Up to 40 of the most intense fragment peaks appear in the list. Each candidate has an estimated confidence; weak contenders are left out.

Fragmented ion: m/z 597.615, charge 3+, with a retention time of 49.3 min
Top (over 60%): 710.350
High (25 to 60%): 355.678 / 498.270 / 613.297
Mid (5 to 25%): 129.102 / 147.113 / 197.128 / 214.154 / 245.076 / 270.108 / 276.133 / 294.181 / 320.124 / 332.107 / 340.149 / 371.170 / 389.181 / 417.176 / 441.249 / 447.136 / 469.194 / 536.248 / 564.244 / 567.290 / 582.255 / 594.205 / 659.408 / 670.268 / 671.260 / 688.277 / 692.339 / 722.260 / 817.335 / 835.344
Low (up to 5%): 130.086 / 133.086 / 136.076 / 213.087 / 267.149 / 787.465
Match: QIDESDFFVPN(+0.98)GFFK
How sure: very high, 99%
Other candidates: none in contention
Molecular formula: C85H115N17O26; Monoisotopic mass: 1789.8199 Da; Share of listed intensity explained: 76%; Backbone bonds with an ion: 8 of 14; Protein match: Larval serum protein 1 gamma chain (Lsp1gamma, P11997); Position in protein: 728-742; Precursor neutral mass: 1789.823 Da; Order not shown by the fragments: Q1-D6, F8-V9
Peaks accounted for:
- 147.11: y1
- 294.18: y2
- 441.25: y3
- 498.27: y4
- 613.30: y5
- 710.35: y6
- 355.68: y6^2
- 688.28: b6
- 835.34: b7
- 129.10: y1-H2O
- 130.09: y1-NH3
- 340.15: b3-NH3
- 469.19: b4-NH3
- 670.27: b6-H2O
- 817.34: b7-H2O
- 214.15: a2
- 197.13: int(VP)
- 213.09: int(PN(+0.98))
- 245.08: int(DE)
- 270.11: int(PN(+0.98)G)
- 320.12: int(N(+0.98)GF)
- 332.11: int(DES)
- 417.18: int(PN(+0.98)GF)
- 447.14: int(DESD)
- 564.24: int(PN(+0.98)GFF)

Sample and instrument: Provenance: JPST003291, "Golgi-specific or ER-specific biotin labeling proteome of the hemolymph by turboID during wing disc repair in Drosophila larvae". Organism of origin: Drosophila melanogaster. The sample: material: larval hemolymph; genotype: fat body Mgat2-V5-TurboID (Golgi-targeted); treatment: wing disc ablation. Proteins were cut into peptides with trypsin. Mass spectrometer: Q Exactive. Fragmentation method: HCD.